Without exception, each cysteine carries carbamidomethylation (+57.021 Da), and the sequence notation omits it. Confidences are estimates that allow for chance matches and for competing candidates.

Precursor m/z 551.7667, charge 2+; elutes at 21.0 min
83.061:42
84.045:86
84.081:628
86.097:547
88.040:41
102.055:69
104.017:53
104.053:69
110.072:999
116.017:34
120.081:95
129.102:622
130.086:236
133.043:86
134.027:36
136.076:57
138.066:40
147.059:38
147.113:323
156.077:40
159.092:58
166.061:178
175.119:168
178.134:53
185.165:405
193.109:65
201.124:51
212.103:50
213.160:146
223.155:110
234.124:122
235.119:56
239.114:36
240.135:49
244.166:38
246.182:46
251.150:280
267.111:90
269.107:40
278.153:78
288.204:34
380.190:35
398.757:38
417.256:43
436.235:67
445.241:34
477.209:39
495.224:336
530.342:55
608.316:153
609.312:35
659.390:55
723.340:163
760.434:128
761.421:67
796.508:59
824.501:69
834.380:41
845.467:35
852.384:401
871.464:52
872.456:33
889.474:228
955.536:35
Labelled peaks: 84.045 is Imm-E-H2O, 86.097 is Imm-L/I, 88.040 is Imm-D, 102.055 is Imm-E, 110.072 is Imm-H, 120.081 is Imm-F, 175.119 is y1, 223.155 is a2, 251.150 is b2, 380.190 is b3, 477.209 is b4-H2O, 495.224 is b4, 608.316 is y5, 723.340 is y6, 834.380 is y7-H2O, 852.384 is y7
Likeliest peptide: LHEDNAFTR, confident
Chemical formula: C47H71N15O16 | Calculated mass: 1101.5203 Da | Mass error: -1.3 ppm | Explained intensity: 42% | Backbone bonds with an ion: 4 of 8 | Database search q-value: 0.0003 | Observed mass: 1101.519 Da | Order taken from the database: L1-H2, N5-T8
Another precursor seems to contribute: LVETELNRK (2+), giving 147.113 is y1, 213.160 is b2, 417.256 is y3, 530.342 is y4, 760.434 is y6, 889.474 is y7

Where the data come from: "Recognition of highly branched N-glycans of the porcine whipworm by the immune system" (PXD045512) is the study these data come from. The origin of the sample is Trichuris suis. Peptides were produced with trypsin as the protease. Instrument for these spectra: Q Exactive.